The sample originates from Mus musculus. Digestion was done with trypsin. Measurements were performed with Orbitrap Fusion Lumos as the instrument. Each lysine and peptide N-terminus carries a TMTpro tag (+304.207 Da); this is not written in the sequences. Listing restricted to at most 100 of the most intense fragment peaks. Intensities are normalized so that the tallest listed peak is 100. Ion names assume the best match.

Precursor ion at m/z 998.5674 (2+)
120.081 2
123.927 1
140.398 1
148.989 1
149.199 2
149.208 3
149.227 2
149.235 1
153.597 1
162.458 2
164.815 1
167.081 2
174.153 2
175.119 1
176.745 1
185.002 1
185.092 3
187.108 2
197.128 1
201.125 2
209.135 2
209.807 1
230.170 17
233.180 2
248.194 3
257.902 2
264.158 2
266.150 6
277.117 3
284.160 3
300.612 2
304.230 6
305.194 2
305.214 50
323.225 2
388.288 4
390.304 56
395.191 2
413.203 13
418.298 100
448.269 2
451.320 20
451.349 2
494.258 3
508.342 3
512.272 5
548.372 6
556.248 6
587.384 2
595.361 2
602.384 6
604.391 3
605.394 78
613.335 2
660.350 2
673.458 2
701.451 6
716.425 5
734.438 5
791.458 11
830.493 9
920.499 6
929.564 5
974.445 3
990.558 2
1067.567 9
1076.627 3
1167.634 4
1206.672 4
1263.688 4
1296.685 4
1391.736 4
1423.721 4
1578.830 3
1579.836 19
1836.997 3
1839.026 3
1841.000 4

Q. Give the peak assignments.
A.
451.320  y1 +K
508.342  y2 +G
605.394  y3 +P
734.438  y4 +E
791.458  y5 +G
920.499  y6 +E
1067.567  y7 +F
1578.830  y12
418.298  b1 +I
602.384  b3 +PS
701.451  b4 +V
830.493  b5 +E
929.564  b6 +V
1076.627  b7 +F
1391.736  b10 +EGE
587.384  y3-H2O
716.425  y4-H2O
390.304  a1
673.458  a4
167.081  int PS-H2O
185.092  int PS
187.108  int SV
266.150  int PSV-H2O
277.117  int FE
284.160  int PSV
413.203  int PSVE
512.272  int PSVEV
120.081  Imm-F
305.214  whole tag

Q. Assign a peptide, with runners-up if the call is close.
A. IPSVEVFEGEPGK
Estimated confidence: firm, 99%